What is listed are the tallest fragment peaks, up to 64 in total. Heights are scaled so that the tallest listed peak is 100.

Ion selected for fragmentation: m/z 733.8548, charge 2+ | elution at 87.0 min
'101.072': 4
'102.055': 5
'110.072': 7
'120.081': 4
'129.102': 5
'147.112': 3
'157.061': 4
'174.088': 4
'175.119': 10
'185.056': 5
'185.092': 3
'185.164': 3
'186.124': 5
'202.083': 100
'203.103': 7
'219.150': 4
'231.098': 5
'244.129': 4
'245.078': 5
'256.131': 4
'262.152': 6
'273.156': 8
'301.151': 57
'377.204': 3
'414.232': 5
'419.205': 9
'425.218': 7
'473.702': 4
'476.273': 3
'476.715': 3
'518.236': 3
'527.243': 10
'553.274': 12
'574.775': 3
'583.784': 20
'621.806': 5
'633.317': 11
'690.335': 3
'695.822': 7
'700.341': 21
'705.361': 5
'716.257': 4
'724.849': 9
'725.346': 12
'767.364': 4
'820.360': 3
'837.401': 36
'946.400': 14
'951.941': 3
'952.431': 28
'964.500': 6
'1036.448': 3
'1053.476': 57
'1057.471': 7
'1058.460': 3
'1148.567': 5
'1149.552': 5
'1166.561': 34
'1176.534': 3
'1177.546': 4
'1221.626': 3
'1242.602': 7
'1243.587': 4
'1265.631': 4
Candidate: SNVLTDHFQYSR - very high
Modified residues: none; Molecular formula: C64H95N19O21; Intensity explained: 76%; Bond coverage: 11 of 11; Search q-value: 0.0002; From protein: Solute carrier family 35 member E1 (SLC35E1, F1NE93); Position in protein: 381-392; Organism: Gallus gallus; Precursor neutral mass: 1465.695 Da; Residues whose order the peaks leave open: none
Assignments: imm Q = 101.07, imm H = 110.07, imm F = 120.08, a2 = 174.09, y1 = 175.12, b2-NH3 = 185.06, b2 = 202.08, y2 = 262.15, a3 = 273.16, b3 = 301.15, b4 = 414.23, y6 2+ = 419.21, y3 = 425.22, y7 2+ = 476.72, y8-H2O 2+ = 518.24, y8 2+ = 527.24, y4 = 553.27, y9-H2O 2+ = 574.78, y9 2+ = 583.78, y10 2+ = 633.32, y11 2+ = 690.34, y5 = 700.34, precursor-H2O 2+ = 724.85, precursor-NH3 2+ = 725.35, b7 = 767.36, y6 = 837.40, y7 = 952.43, y8-NH3 = 1036.45, y8 = 1053.48, y9 = 1166.56, y10 = 1265.63

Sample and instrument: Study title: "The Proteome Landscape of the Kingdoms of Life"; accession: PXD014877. Conditions of this sample: organism: Gallus gallus; fraction: high-pH fraction 7. The proteins were cleaved with trypsin. Spectra from Q Exactive, fragmentation method HCD.